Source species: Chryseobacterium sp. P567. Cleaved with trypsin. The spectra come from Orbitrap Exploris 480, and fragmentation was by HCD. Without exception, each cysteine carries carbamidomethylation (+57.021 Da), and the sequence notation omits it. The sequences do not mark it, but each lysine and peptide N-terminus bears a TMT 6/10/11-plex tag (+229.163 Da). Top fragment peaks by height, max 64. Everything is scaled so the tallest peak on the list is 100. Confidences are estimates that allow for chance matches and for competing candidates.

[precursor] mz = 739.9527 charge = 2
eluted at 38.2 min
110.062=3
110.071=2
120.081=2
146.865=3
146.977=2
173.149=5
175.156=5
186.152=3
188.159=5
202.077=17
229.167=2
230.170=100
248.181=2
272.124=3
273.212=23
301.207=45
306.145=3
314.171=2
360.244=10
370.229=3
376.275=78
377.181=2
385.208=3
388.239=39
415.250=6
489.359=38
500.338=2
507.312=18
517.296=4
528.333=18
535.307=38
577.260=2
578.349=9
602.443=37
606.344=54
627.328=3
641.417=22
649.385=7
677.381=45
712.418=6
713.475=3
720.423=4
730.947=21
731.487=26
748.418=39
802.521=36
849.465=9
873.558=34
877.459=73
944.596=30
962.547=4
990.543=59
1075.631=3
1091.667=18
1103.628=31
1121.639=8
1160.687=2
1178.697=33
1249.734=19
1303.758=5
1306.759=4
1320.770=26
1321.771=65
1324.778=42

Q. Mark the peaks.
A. 376.275 = y1; 489.359 = y2; 602.443 = y3; 731.487 = y4; 802.521 = y5; 873.558 = y6; 944.596 = y7; 1091.667 = y8; 1178.697 = y9; 301.207 = b1; 388.239 = b2; 535.307 = b3; 606.344 = b4; 677.381 = b5; 748.418 = b6; 877.459 = b7; 990.543 = b8; 1103.628 = b9; 713.475 = y4-18; 1160.687 = y9-18; 370.229 = b2-18; 517.296 = b3-18; 273.212 = a1; 360.244 = a2; 507.312 = a3; 578.349 = a4; 649.385 = a5; 720.423 = a6; 849.465 = a7; 962.547 = a8; 1075.631 = a9; 730.947 = parent-18^2; 272.124 = AAE internal; 306.145 = SFA internal; 314.171 = AEL internal; 377.181 = SFAA internal; 385.208 = AAEL internal; 120.081 = immonium F; 230.170 = cleaved tag

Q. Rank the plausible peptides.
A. ASFAAAELLK, near certain

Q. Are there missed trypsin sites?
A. Zero missed sites.